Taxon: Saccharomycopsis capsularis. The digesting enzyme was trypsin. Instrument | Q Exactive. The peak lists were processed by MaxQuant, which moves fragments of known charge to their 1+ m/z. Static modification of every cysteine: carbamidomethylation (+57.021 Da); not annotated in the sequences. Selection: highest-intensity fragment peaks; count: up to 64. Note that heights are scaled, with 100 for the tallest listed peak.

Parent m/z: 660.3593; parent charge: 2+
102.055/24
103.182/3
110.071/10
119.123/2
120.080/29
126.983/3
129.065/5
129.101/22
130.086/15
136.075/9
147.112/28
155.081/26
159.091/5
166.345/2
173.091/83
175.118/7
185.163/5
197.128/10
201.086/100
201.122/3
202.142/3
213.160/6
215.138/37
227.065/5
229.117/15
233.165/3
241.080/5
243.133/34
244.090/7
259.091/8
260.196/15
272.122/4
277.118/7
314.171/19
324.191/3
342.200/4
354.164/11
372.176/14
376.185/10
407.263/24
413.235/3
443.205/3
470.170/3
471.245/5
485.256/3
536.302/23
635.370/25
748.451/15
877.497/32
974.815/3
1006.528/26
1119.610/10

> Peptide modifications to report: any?
Modifications to report: none.

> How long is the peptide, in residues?
Peptide length = 11 residues.

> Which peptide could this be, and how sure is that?
AELEEIVEFLK
Conf.: 99%

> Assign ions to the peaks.
- Imm-E, 102.055
- Imm-F, 120.080
- y1-H2O, 129.101
- y1-NH3, 130.086
- y1, 147.112
- a2, 173.091
- internal-IV-CO, 185.163
- b2, 201.086
- internal-VE-CO, 201.122
- internal-IV, 213.160
- internal-EL-CO, 215.138
- internal-VE, 229.117
- internal-EE-H2O, 241.080
- internal-EL, 243.133
- internal-EE, 259.091
- y2, 260.196
- internal-EF, 277.118
- b3, 314.171
- internal-EIV-H2O, 324.191
- internal-EIV, 342.200
- internal-ELE-H2O, 354.164
- internal-ELE, 372.176
- internal-VEF, 376.185
- y3, 407.263
- b4, 443.205
- internal-EEIV, 471.245
- internal-LEEI, 485.256
- y4, 536.302
- y5, 635.370
- y6, 748.451
- y7, 877.497
- y8, 1006.528
- y9, 1119.610

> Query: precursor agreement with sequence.
The theoretical m/z is 660.3583, which gives an error of +1.5 ppm.

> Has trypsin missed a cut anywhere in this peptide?
None were missed.

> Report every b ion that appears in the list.
b2, b3 and b4.